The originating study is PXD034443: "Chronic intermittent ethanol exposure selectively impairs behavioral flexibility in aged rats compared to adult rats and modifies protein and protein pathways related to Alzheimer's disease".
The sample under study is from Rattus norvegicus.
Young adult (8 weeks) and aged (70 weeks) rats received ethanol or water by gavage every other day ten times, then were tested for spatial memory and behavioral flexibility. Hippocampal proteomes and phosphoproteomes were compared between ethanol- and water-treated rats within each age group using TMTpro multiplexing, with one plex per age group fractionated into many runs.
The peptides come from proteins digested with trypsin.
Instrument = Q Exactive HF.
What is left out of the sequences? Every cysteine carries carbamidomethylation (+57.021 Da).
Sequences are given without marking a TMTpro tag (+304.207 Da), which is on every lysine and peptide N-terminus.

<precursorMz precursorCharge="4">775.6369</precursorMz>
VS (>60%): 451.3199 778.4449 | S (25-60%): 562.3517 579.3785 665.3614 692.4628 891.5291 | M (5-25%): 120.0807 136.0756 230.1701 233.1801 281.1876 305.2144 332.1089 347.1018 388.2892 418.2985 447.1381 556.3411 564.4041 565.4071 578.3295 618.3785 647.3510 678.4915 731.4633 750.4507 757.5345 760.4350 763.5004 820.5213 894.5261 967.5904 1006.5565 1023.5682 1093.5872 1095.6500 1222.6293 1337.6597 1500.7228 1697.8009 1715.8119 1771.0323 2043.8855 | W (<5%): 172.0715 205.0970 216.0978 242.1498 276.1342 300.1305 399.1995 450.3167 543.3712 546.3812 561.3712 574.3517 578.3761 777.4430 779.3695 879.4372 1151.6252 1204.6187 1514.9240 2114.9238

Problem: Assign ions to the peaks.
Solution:
- y1, 451.3199
- y2, 579.3785
- y3, 692.4628
- y4, 763.5004
- y5, 820.5213
- y6, 967.5904
- y8, 1095.6500
- b1, 418.2985
- b2, 578.3295
- b3, 665.3614
- b4, 778.4449
- b5, 891.5291
- b6, 1006.5565
- b7, 1093.5872
- b8, 1222.6293
- b9, 1337.6597
- b10, 1500.7228
- b12, 1715.8119
- y2-H2O, 561.3712
- y2-NH3, 562.3517
- b3-H2O, 647.3510
- b4-H2O, 760.4350
- b8-H2O, 1204.6187
- b12-H2O, 1697.8009
- b15-H2O, 2043.8855
- b16-H2O, 2114.9238
- a4, 750.4507
- int FG, 205.0970
- int NT, 216.0978
- int LQ, 242.1498
- int GAF, 276.1342
- int DSE, 332.1089
- int CEG, 347.1018
- int DSED, 447.1381
- immonium F, 120.0807
- immonium Y, 136.0756
- tag ion, 305.2144

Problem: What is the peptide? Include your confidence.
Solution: LCSLLDSEDYNTCEGAFGALQK
Chance of being right: 0.99
Could also be: none

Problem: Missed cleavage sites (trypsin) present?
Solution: There are none.